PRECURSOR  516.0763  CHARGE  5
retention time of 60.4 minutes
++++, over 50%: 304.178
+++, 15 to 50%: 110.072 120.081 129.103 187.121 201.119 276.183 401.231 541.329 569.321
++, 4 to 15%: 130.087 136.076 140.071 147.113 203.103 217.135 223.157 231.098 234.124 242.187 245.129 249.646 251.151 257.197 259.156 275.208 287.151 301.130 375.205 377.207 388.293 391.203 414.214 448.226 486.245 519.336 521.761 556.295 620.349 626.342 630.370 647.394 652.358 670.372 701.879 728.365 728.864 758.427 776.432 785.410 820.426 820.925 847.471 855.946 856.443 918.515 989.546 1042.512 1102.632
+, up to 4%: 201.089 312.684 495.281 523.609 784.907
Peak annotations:
304.178  b2 +RF
401.231  b3 +P
201.119  b3^2
249.646  b4^2 +P
569.321  b5 +A
670.372  b6 +T
242.187  y2-18
287.151  b2-17
652.358  b6-18
391.203  b7-18^2
448.226  b8-18^2
1042.512  b9-18
521.761  b9-18^2
728.365  b12-18^2
784.907  b13-18^2
820.426  b14-18^2
820.925  b14-17^2
855.946  b15-18^2
856.443  b15-17^2
276.183  a2
541.329  a5
201.089  internal AE
203.103  internal TE-28
217.135  internal FP-28
223.157  internal HL-28
231.098  internal TE
245.129  internal FP
251.151  internal HL
301.130  internal YH
375.205  internal NFL
414.214  internal LYH
110.072  imm. H
120.081  imm. F
136.076  imm. Y
728.864  b12-18^2 13C
785.410  b13-18^2 13C
Interpretation: RFPPATENFLYHLAAAEQM(ox)LKI, tentative, 60%; anything else, tentative, 40%
Measured neutral mass: 2575.345 Da

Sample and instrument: Source species: Homo sapiens. These are HCD spectra.